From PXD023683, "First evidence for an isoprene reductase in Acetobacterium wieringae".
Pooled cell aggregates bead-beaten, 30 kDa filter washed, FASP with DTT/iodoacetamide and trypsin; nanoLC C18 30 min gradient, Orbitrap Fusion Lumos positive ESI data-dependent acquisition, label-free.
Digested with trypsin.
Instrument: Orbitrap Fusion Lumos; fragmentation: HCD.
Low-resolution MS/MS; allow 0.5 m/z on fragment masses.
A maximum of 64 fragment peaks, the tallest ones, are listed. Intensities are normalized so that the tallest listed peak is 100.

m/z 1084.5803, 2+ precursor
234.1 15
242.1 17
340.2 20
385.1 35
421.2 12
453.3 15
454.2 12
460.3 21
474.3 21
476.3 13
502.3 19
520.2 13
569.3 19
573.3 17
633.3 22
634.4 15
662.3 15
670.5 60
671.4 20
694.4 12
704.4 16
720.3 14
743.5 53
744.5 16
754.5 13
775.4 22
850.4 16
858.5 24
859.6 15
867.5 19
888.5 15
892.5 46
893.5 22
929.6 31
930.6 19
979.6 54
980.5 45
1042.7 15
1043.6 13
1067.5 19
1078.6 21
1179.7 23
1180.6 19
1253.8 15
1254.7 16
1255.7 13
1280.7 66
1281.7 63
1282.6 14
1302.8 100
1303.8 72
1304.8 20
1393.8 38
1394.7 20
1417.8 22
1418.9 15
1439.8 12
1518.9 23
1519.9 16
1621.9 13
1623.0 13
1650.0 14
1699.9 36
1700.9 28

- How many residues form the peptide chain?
  It has 21 residues.

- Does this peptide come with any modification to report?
  No, none to report.

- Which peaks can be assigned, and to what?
    242.1 b3
  460.3 y4
  476.3 b5
  662.3 b7
  694.4 y6
  775.4 b8
  888.5 b9
  892.5 y8
  893.5 y8+i
  979.6 y9
  1078.6 y10
  1179.7 y11
  1180.6 y11+i
  1280.7 y12
  1281.7 y12+i
  1393.8 y13
  1394.7 y13+i
  1621.9 y15
  1623.0 y15+i

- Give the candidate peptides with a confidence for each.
  GALYAADLITTVSPTYAAELK
Chance of being right: 99%

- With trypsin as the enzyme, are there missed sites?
  Count: 0.